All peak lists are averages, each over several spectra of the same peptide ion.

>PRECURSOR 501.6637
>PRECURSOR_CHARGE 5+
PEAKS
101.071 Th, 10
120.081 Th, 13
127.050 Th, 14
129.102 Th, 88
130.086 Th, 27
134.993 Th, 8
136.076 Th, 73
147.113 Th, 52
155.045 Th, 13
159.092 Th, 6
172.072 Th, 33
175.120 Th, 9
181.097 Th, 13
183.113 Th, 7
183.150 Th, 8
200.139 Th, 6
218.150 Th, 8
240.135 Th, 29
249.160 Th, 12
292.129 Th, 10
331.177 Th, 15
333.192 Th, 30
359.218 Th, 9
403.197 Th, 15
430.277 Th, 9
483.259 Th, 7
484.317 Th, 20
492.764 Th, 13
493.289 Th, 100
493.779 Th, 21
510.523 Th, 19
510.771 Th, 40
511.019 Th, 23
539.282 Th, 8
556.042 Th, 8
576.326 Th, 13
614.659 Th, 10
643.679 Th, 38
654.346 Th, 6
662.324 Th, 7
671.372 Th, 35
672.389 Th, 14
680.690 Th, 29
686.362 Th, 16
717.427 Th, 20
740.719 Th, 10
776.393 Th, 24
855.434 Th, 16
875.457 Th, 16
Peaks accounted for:
| m/z | ion |
|---|---|
| 129.102 | y1-H2O |
| 136.076 | imm(Y) |
| 147.113 | y1 |
| 643.679 | y18³⁺ |
| 172.072 | b2 |
| 240.135 | internal-PAA |
| 130.086 | y1-NH3 |
| 717.427 | y7 |
| 686.362 | y19³⁺ |
| 155.045 | b2-NH3 |
| 576.326 | y16³⁺ |
| 120.081 | imm(F) |
| 740.719 | y20³⁺ |
| 101.071 | imm(Q) |
| 359.218 | y7²⁺ |
| 218.150 | y2 |
| 183.113 | y3²⁺ |
| 200.139 | y2-H2O |
Candidate: GNIYQSDGERAPNKEKPAALFAK
Assignment confidence: very likely
Calculated mass: 2503.2819 Da | Share of listed intensity explained: 45% | Backbone bonds with an ion: 9 of 22 | Order not fixed by the main ion series: G1-N2, S6-D7, G8-K16, P17-L20

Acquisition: The sample comes from Escherichia coli. Fragmentation method: HCD.